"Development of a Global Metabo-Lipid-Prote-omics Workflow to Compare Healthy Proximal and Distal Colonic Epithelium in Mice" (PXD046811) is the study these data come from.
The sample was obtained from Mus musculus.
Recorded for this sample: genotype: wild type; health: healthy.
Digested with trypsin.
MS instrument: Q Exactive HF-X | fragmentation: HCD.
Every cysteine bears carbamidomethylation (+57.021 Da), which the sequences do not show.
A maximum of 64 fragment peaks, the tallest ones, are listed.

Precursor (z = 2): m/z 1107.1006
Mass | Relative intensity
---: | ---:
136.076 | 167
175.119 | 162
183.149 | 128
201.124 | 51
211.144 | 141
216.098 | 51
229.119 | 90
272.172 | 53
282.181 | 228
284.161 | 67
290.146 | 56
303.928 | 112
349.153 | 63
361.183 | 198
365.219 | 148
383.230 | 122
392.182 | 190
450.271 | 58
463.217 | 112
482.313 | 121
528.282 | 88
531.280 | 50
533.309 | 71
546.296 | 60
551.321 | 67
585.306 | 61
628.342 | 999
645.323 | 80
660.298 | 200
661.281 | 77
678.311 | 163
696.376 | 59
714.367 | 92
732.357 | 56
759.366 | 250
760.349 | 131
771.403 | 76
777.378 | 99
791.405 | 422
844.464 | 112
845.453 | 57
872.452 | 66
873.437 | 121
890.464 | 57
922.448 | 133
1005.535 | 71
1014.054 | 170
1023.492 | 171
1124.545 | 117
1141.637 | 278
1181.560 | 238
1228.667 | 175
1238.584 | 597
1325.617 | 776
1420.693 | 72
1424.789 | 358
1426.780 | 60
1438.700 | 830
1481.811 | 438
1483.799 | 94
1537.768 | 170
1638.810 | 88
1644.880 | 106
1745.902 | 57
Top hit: SVPIATYGPVSPTVSFQPLPR
Confidence: very strong
Other possibilities: -
Modified residues: none
Formula: C103H161N25O29
Calculated mass: 2212.1892 Da
Share of listed intensity explained: 27%
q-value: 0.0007
From protein: Mitochondrial antiviral-signaling protein (Mavs, Q8VCF0)
Position in protein: 210-230
Taxon: Mus musculus
Measured neutral mass: 2212.187 Da
Order taken from the database: S1-V2, I4-T6, P9-V10, P12-V14, S15-Q17, P18-L19
Marked peaks: 136.076 -> Imm-Y, 175.119 -> y(1), 272.172 -> y(2), 282.181 -> int(PIA), 284.161 -> b(3), 383.230 -> int(PIAT), 450.271 -> b(5)-H2O, 482.313 -> y(4), 546.296 -> int(PIATY), 551.321 -> b(6)-H2O, 771.403 -> b(8)-H2O, 844.464 -> y(7), 1005.535 -> y(19)-NH3^2, 1014.054 -> y(19)^2, 1141.637 -> y(10), 1228.667 -> y(11), 1424.789 -> y(13), 1481.811 -> y(14), 1644.880 -> y(15)